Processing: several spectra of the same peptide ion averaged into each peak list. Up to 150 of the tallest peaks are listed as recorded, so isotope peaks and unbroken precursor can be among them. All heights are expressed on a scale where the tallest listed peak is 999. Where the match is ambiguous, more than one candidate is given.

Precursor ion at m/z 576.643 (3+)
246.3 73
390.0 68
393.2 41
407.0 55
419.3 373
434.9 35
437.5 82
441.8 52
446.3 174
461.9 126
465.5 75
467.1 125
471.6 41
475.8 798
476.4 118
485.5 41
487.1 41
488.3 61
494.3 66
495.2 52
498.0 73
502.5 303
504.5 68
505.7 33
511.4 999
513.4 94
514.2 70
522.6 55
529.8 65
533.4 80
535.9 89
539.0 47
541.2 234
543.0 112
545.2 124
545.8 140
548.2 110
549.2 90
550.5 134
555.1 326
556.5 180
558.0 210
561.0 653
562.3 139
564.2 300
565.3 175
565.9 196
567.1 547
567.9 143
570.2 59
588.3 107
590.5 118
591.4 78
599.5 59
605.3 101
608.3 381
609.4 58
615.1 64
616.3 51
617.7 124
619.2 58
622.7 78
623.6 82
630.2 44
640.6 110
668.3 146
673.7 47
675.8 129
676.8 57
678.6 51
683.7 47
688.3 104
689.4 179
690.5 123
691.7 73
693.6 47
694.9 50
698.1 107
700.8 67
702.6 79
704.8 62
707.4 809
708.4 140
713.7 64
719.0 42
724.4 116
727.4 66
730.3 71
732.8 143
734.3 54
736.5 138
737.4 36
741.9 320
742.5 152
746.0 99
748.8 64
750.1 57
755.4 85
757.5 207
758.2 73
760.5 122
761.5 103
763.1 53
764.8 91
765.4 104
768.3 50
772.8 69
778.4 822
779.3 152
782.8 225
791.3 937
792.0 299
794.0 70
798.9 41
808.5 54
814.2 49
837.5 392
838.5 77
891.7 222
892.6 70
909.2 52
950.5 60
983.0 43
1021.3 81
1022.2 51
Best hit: THPDLC(cam)ILAVNTFVK
Chance of being right: 99%
Modified residues: carbamidomethylation on C6; Calculated mass: 1726.9076 Da; Bond coverage: 10 of 14; From protein: AP-1 complex subunit beta-1 (apl2, O43079); Order not shown by the fragments: T1-L5
Fragment annotation: 393.2 -> y3 +FVK, 494.3 -> y4 +T, 608.3 -> y5 +N, 707.4 -> y6 +V, 778.4 -> y7 +A, 446.3 -> y8²⁺ +L, 564.2 -> b5, 724.4 -> b6 +C(cam), 837.5 -> b7 +I, 419.3 -> b7²⁺, 950.5 -> b8 +L, 475.8 -> b8²⁺, 511.4 -> b9²⁺ +A, 561.0 -> b10²⁺ +V, 617.7 -> b11²⁺ +N, 668.3 -> b12²⁺ +T, 741.9 -> b13²⁺ +F, 791.3 -> b14²⁺ +V, 689.4 -> y6-H2O, 502.5 -> y9²⁺ or b9-H2O²⁺, 609.4 -> y5 M+1, 708.4 -> y6 M+1, 779.3 -> y7 M+1, 838.5 -> b7 M+1

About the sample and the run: Species: Schizosaccharomyces pombe. Dissociation method: CID. Fragments were measured at unit resolution, so match them within 0.5 m/z.